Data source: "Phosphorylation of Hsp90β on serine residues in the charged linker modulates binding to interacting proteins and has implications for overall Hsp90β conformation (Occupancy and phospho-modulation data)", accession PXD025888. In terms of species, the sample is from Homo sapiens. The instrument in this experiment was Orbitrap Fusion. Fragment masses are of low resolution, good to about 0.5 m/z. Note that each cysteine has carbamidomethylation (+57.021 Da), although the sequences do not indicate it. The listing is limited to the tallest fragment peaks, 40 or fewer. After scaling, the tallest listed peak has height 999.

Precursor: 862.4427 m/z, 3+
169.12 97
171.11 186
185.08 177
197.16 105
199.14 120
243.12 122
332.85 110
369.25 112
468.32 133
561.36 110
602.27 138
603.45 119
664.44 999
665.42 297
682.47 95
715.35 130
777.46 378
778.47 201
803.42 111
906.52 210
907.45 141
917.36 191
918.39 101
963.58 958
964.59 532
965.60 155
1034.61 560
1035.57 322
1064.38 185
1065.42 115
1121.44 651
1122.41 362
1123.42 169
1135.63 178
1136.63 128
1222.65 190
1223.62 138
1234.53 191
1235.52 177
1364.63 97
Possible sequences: {"TFSHELSDFGLESTAGEIPVVAIR(+10)": "secure"}
Mods: a heavy SILAC label on R24 | Monoisotopic mass: 2584.3049 Da | Error: +0.5 ppm | From protein: Protein disulfide-isomerase A3 (PDIA3, P30101) | Species: Homo sapiens | Measured neutral mass: 2584.306 Da | Residues the ladder does not order: T1-E5, S7-D8, P19-V20, A22-I23
Explained peaks: y6 664.44, y9 963.58, b10 1121.44, y10 1034.61, y9 isotope 964.59, y7 777.46, b10 isotope 1122.41, y10 isotope 1035.57, y6 isotope 665.42, y8 906.52, y7 isotope 778.47, b8 917.36, b11 1234.53, y12 1222.65, b9 1064.38, y11 1135.63, y1 185.08, b11 isotope 1235.52, y8 isotope 907.45, b5 602.27, y12 isotope 1223.62, y4 468.32, b6 715.35, y11 isotope 1136.63, b9 isotope 1065.42, y3 369.25, y6 2+ 332.85, b10 2+ 561.36, b8 isotope 918.39, b12 2+ 682.47